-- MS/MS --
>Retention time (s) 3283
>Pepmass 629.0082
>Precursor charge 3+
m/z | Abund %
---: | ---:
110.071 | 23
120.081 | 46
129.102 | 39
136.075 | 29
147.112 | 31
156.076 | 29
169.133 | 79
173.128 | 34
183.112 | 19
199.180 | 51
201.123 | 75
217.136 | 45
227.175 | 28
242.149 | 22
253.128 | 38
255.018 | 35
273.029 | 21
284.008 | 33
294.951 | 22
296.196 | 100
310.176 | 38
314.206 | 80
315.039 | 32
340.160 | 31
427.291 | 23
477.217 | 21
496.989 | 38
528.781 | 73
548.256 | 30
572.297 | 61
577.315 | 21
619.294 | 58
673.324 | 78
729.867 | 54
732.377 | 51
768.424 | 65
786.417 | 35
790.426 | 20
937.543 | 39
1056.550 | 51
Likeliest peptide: LSLLLSDSPNLLAAHSPH [very high, 99%]
Modified residues: none
Chemical formula: C84H137N23O26
Calculated mass: 1884.0105 Da
Cleavages seen: 13 of 17
Order not fixed by the main ion series: L1-S2, S6-D7, P9-L11
Fragment assignments: 296.196: b3-H2O; 314.206: b3; 673.324: y13++; 201.123: b2; 528.781: y10++; 572.297: y11++; 619.294: y6; 729.867: y14++; 1056.550: y10; 732.377: y7; 199.180: LL-CO internal; 253.128: y2; 786.417: y15++; 173.128: a2; 340.160: y3; 548.256: y5; 156.076: y1; 227.175: LL internal; 110.071: immonium H; 427.291: b4; 477.217: y4; 183.112: b2-H2O

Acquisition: The sample under study is from Homo sapiens. Fragmentation | HCD.